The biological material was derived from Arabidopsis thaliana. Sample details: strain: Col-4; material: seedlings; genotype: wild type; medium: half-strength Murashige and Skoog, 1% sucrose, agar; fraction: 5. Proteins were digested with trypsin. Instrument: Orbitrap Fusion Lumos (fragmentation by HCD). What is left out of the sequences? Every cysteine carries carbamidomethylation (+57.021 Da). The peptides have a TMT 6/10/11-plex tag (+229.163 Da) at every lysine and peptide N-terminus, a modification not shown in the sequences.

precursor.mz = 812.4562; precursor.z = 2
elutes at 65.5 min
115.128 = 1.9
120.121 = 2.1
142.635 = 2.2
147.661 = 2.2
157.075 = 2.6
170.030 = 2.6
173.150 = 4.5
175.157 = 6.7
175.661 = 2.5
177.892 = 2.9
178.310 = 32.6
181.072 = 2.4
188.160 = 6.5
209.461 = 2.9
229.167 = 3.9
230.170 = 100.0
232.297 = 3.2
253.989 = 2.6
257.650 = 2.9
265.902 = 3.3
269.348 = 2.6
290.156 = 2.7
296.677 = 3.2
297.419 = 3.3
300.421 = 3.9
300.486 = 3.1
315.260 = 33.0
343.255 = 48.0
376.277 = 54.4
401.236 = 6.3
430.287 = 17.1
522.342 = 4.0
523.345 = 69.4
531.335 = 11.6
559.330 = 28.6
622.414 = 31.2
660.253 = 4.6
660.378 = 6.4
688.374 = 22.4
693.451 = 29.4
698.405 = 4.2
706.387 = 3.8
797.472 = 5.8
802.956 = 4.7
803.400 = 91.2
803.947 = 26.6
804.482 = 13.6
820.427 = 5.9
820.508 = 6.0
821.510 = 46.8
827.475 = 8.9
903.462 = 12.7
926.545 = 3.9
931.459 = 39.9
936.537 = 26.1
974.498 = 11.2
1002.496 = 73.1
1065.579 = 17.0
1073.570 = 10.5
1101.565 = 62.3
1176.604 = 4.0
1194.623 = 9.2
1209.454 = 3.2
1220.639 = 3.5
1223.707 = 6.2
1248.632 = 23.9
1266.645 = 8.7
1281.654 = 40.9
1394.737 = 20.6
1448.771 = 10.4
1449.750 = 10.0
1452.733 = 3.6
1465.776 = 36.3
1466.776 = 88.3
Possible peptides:
1. LSEEDQAVFK | 99%
Formula: C67[13C]8H120N14[15N]2O23 | Calculated mass: 1622.8921 Da | Explained intensity: 73% | Backbone bonds with an ion: 9 of 9 | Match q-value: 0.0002 | Measured neutral mass: 1622.898 Da | Stretches of unproven order: none
Peak labels:
cleaved tag: 230.17
a1: 315.26
b1: 343.26
y1: 376.28
b2: 430.29
y2: 523.35
a3: 531.34
b3: 559.33
y3: 622.41
a4: 660.38
b4: 688.37
y4: 693.45
b5: 803.40
parent-NH3²⁺: 803.95
y5-NH3: 804.48
y5: 821.51
a6: 903.46
b6: 931.46
y6: 936.54
a7: 974.50
b7: 1002.50
y7: 1065.58
a8: 1073.57
b8: 1101.57
y8-H2O: 1176.60
y8: 1194.62
a9: 1220.64
b9: 1248.63
y9: 1281.65